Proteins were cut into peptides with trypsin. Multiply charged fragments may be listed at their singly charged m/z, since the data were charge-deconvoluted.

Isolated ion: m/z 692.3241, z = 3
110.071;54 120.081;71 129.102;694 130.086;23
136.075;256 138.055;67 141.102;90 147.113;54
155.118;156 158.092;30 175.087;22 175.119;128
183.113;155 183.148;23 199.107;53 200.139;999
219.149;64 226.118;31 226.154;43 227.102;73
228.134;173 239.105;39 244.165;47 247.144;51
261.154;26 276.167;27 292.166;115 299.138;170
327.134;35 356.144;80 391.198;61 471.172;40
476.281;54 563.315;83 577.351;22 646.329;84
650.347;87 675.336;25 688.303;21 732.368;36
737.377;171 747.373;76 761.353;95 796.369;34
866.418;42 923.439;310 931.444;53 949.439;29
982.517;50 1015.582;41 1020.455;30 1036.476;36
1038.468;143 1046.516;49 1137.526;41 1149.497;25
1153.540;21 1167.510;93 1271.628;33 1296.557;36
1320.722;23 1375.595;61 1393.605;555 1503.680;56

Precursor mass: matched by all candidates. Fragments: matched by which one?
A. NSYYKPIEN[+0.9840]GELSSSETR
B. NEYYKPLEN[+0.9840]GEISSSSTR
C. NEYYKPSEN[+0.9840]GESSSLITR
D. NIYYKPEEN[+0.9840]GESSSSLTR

The answer is D.

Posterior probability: 99%
Annotated peaks: a2 200.14 | y13 1393.61 | y9 923.44 | imm Y 136.08 | b2 228.13 | y7 737.38 | int. YY-CO 299.14 | y10 1038.47 | y1 175.12 | int. YK 292.17 | y14++ 761.35 | y11 1167.51 | y6 650.35 | y5 563.32 | int. PEE 356.14 | int. PE 227.10 | b3 391.20 | y13-H2O 1375.60 | y14-H2O 1503.68 | y4 476.28 | int. PE-CO 199.11 | int. KP 226.15 | y8 866.42 | int. PEEN[+0.9840] 471.17 | y12 1296.56 | int. YY 327.13 | b8-NH3 1020.46 | y1-NH3 158.09 | y2 276.17 | y11-H2O 1149.50 | y13-H2O++ 688.30